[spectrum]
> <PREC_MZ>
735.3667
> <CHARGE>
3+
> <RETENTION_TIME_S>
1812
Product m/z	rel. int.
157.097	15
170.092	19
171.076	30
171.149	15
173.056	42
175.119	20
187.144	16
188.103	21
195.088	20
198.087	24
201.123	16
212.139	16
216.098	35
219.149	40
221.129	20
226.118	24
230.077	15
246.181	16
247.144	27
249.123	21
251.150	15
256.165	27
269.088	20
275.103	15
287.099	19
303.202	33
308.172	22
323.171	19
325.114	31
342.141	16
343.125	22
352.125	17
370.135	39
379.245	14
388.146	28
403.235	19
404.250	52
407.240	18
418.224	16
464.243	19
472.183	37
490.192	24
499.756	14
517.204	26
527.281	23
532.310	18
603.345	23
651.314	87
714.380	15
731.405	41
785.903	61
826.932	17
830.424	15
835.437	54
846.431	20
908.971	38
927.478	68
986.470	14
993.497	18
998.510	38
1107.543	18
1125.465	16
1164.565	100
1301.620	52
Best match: GDNTFVVGIHGNFDQAQTGVK
Match confidence: 99%
Formula: C96H146N28O32 | Theoretical neutral mass: 2203.0658 Da | Bonds covered: 16 of 20 | Protein match: Threonine synthase (thrC, C7GDG6) | Organism: Roseburia intestinalis | Order not shown by the fragments: G1-D2, V7-I9, V20-K21
Annotation:
157.097 int(VG)
173.056 b2
188.103 int(NT-CO)
195.088 int(HG)
198.087 int(NT-H2O)
216.098 int(NT)
219.149 int(FV-CO)
221.129 int(TF-CO)
230.077 int(DN)
246.181 y2
247.144 int(FV)
249.123 int(TF)
251.150 int(IH)
256.165 int(VVG)
269.088 b3-H2O
287.099 b3
303.202 y3
308.172 int(GIH)
370.135 b4-H2O
388.146 b4
403.235 int(FVVG)
404.250 y4
407.240 int(VGIH)
517.204 b5-H2O
532.310 y5
603.345 y6
651.314 y12(2+)
714.380 y7-NH3
731.405 y7
785.903 y15(2+)
826.932 y16-NH3(2+)
835.437 y16(2+)
846.431 y8
908.971 y17(2+)
993.497 y9
1107.543 y10
1164.565 y11
1301.620 y12

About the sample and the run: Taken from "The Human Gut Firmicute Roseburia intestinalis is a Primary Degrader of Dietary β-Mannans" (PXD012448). The sample was sourced from Roseburia intestinalis L1-82. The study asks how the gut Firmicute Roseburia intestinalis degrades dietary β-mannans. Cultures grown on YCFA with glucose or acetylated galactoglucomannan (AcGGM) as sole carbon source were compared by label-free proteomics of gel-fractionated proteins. Experimental condition: strain: L1-82; genome: PRJNA30005; medium: YCFA with 0.5% acetylated galactoglucomannan; time: mid-exponential phase. For digestion, trypsin was used. MS2 spectra: HCD, acquired on Q Exactive.